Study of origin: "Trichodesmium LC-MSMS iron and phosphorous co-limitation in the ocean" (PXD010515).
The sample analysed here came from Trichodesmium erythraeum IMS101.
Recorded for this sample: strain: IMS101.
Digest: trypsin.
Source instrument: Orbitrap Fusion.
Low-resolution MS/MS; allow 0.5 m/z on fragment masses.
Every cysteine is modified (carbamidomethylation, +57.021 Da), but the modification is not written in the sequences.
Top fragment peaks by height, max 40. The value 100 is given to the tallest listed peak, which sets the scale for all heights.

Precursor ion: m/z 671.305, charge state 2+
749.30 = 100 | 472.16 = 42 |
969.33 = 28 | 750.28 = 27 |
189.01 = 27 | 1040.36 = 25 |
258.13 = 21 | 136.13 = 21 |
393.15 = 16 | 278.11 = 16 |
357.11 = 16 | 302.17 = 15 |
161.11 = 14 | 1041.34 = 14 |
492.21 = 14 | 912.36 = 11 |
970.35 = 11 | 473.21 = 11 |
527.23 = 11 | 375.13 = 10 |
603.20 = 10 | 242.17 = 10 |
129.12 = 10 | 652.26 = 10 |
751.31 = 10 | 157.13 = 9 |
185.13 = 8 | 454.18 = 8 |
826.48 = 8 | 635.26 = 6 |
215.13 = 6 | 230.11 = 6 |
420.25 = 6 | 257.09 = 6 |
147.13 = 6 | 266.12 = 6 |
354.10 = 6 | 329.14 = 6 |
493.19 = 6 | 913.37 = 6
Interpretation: GMLAGYPCVDMK
Estimated probability: 0.99
PTMs: only the fixed ones; Chemical formula: C57H92N14O17S3; Calculated mass: 1340.5927 Da; Share of listed intensity explained: 66%; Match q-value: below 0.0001; From protein: Elongation factor G 2 (fusA2, Q10W80)
Ions assigned:
m/z 129.12: y(1)-H2O+
m/z 136.13: immonium Y
m/z 147.13: y(1)+
m/z 161.11: a(2)+
m/z 189.01: b(2)+
m/z 278.11: y(2)+
m/z 302.17: b(3)+
m/z 375.13: y(3)-H2O+ or y(6)++
m/z 393.15: y(3)+
m/z 492.21: y(4)+
m/z 493.19: y(4)+ iso1
m/z 635.26: y(5)-NH3+
m/z 652.26: y(5)+
m/z 749.30: y(6)+
m/z 750.28: y(6)+ iso1
m/z 912.36: y(7)+
m/z 913.37: y(7)+ iso1
m/z 969.33: y(8)+
m/z 970.35: y(8)+ iso1
m/z 1040.36: y(9)+
m/z 1041.34: y(9)+ iso1